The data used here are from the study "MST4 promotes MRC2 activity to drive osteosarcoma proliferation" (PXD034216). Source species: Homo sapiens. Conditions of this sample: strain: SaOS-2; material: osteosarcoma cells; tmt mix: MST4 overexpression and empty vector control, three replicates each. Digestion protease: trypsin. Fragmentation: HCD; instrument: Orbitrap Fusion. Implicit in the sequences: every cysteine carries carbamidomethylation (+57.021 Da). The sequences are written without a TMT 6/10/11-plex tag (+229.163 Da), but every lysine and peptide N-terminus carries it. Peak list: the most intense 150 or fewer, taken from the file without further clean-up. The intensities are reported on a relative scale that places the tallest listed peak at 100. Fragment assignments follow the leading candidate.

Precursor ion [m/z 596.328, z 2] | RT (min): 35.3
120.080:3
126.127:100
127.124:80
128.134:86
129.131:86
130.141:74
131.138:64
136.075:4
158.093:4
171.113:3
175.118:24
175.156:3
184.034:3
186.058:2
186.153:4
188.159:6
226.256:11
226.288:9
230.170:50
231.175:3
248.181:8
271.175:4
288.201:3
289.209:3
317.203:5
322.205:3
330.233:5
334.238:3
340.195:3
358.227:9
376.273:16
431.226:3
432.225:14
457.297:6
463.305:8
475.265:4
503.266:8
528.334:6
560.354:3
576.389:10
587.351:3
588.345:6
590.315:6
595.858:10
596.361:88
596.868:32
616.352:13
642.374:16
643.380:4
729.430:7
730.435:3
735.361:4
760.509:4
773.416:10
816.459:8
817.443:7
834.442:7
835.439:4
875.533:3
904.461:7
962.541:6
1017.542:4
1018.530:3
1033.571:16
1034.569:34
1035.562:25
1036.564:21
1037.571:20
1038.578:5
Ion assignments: 175.118 y1, 288.201 y2, 735.361 y6, 834.442 y7, 358.227 b1, 457.297 b2, 528.334 b3, 642.374 b4, 773.416 b5, 904.461 b6, 1017.542 b7, 158.093 y1-NH3, 271.175 y2-NH3, 330.233 a1, 230.170 cleaved tag, 126.127 tag reporter, 127.124 tag reporter, 128.134 tag reporter, 129.131 tag reporter, 130.141 tag reporter, 131.138 tag reporter, 231.175 cleaved tag M+1, 643.380 b4 M+1, 835.439 y7 M+1
Sequence: QVANMMIR
ID confidence: firm
Explained intensity: 59%; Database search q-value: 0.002; Protein: Vacuolar protein sorting-associated protein 33A (VPS33A, Q96AX1); Organism: Homo sapiens; Precursor neutral mass: 1190.641 Da; Order taken from the database: none